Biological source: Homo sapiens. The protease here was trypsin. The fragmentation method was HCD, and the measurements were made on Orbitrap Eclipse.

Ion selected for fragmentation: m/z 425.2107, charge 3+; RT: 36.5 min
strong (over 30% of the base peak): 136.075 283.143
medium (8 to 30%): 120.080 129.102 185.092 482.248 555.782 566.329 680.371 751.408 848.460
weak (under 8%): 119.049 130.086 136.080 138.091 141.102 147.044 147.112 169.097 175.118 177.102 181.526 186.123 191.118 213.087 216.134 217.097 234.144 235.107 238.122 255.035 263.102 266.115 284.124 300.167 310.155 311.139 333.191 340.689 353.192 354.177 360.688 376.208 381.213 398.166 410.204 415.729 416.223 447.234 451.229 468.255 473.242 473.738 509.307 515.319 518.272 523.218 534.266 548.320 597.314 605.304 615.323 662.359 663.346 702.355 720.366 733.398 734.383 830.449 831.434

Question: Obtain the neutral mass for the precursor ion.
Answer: Using (m/z − 1.00728) × 3, the mass is 1272.610 Da.

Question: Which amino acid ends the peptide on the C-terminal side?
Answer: K = lysine.

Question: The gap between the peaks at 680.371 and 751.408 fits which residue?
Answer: The interval measures 71.037 and matches alanine (A), residue mass 71.037.

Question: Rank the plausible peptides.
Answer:
- YFDPANGKFSK	firm

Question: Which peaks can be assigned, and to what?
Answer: 120.080 imm(F); 129.102 y1-H2O; 130.086 y1-NH3; 136.075 imm(Y); 141.102 PA-CO internal; 147.112 y1; 169.097 PA internal; 185.092 DP-CO internal; 186.123 GK internal; 213.087 DP internal; 216.134 y2-H2O; 217.097 FS-H2O internal; 234.144 y2; 235.107 FS internal; 263.102 FD internal; 283.143 a2; 284.124 DPA internal; 300.167 NGK internal; 311.139 b2; 333.191 GKF internal; 340.689 y6²⁺; 376.208 y7²⁺; 381.213 y3; 398.166 a3; 415.729 y8-H2O²⁺; 416.223 y8-NH3²⁺; 447.234 NGKF internal; 468.255 PANGK internal; 473.242 y9-H2O²⁺; 473.738 y9-NH3²⁺; 482.248 y9²⁺; 509.307 y4; 523.218 b4; 548.320 y5-H2O; 555.782 y10²⁺; 566.329 y5; 615.323 PANGKF internal; 662.359 y6-H2O; 663.346 y6-NH3; 680.371 y6; 733.398 y7-H2O; 734.383 y7-NH3; 751.408 y7; 830.449 y8-H2O; 831.434 y8-NH3; 848.460 y8

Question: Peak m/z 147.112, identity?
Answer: m/z 147.112 = y1; the last residue (K), charge 1+.